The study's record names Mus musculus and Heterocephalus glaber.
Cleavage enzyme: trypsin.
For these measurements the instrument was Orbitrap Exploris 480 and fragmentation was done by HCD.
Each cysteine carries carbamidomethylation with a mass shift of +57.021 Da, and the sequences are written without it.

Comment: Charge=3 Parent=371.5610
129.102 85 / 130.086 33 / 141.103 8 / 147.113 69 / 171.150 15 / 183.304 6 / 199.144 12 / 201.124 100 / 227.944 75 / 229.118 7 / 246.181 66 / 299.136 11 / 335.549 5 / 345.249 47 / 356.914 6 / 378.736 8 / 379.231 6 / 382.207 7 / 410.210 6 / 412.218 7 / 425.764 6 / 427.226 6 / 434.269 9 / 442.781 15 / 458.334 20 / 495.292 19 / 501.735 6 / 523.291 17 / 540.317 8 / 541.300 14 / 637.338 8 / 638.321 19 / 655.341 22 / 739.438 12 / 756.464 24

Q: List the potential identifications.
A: DLKPSNIVVK
Posterior probability: 99%
Not ruled out: none in contention

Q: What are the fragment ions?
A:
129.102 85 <y1-H2O> / 130.086 33 <y1-NH3> / 141.103 8 <?> / 147.113 69 <y1> / 171.150 15 <int VV-CO> / 183.304 6 <?> / 199.144 12 <int VV> / 201.124 100 <a2> / 227.944 75 <?> / 229.118 7 <b2> / 246.181 66 <y2> / 299.136 11 <int PSN> / 335.549 5 <?> / 345.249 47 <y3> / 356.914 6 <?> / 378.736 8 <y7 2+> / 379.231 6 <?> / 382.207 7 <?> / 410.210 6 <?> / 412.218 7 <int PSNI> / 425.764 6 <?> / 427.226 6 <?> / 434.269 9 <y8-NH3 2+> / 442.781 15 <y8 2+> / 458.334 20 <y4> / 495.292 19 <?> / 501.735 6 <?> / 523.291 17 <b5-H2O> / 540.317 8 <?> / 541.300 14 <b5> / 637.338 8 <b6-H2O> / 638.321 19 <b6-NH3> / 655.341 22 <b6> / 739.438 12 <y7-NH3> / 756.464 24 <y7>

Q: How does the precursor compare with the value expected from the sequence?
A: theoretical_mz=371.5606; error=+1.0 ppm.